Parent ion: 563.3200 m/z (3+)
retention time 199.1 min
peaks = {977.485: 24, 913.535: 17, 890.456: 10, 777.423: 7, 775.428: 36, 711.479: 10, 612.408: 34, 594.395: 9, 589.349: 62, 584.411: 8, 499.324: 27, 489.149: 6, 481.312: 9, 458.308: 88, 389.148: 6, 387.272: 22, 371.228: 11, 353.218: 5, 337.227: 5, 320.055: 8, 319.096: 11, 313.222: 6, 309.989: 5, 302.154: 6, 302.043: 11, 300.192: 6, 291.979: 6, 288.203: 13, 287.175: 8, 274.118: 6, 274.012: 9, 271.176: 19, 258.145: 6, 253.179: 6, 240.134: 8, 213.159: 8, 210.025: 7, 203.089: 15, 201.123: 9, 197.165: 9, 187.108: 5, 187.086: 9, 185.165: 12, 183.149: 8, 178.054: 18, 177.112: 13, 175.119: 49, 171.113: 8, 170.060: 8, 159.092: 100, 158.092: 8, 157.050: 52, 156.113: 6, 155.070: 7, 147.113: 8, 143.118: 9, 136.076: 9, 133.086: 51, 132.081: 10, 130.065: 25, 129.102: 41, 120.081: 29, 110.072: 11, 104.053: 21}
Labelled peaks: 104.053 = imm M, 143.118 = int AV-CO, 158.092 = y1-NH3, 159.092 = imm W, 171.113 = int AV, 175.119 = y1, 185.165 = int VL-CO, 187.108 = int SV, 213.159 = int VL, 240.134 = int ASV-H2O, 258.145 = int ASV, 271.176 = y2-NH3, 288.203 = y2, 300.192 = int SVL, 302.154 = int MAV, 313.222 = b3, 371.228 = int LASV, 387.272 = y3, 389.148 = int SDW, 458.308 = y4, 481.312 = b5-H2O, 499.324 = b5, 584.411 = a6, 589.349 = y5, 594.395 = b6-H2O, 612.408 = b6, 711.479 = b7, 775.428 = y6, 890.456 = y7, 913.535 = b9, 977.485 = y8
Suggested sequence: KLASVLVSDWMAVIR (0.90)
Modifications: none; Precursor error: -6.5 ppm; Matched intensity: 60%; Organism: Homo sapiens; Observed mass: 1686.938 Da

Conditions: Source species: Homo sapiens. Conditions of this sample: material: peripheral blood mononuclear cells; treatment: inflammatory stimulation; extract: nuclear proteins; method: Q Exactive LC-MS/MS. Proteolysis was carried out with trypsin. Fragmentation | HCD.